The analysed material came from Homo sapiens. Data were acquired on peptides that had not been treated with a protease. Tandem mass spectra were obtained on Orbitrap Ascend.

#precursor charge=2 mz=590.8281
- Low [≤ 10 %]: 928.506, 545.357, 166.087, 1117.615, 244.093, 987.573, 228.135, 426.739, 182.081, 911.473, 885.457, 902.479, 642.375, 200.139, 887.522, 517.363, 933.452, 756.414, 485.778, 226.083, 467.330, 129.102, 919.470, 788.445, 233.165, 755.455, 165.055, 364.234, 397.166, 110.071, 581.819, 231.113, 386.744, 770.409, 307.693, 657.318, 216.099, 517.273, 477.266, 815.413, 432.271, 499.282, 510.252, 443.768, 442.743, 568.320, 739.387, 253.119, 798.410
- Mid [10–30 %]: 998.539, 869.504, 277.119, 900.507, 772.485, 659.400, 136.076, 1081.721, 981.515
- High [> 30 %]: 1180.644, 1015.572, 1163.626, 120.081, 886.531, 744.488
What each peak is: 166.09 [y(1)], 432.27 [b(3)], 545.36 [b(4)], 659.40 [b(5)], 772.49 [b(6)], 386.74 [b(6)++], 886.53 [b(7)], 443.77 [b(7)++], 1015.57 [b(8)], 277.12 [y(2)-H2O], 642.38 [b(5)-NH3], 755.46 [b(6)-NH3], 869.50 [b(7)-NH3], 998.54 [b(8)-NH3], 499.28 [b(8)-H2O++], 517.36 [a(4)], 744.49 [a(6)], 987.57 [a(8)], 581.82 [prec-H2O++], 1180.64 [prec], 120.08 [imm F]
Candidate peptides: {"RKFINLNEF": "very strong, 99%"}
PTMs: none; Theoretical neutral mass: 1179.6400 Da; Error: +1.4 ppm; Bond coverage: 6 of 8; Observed mass: 1179.642 Da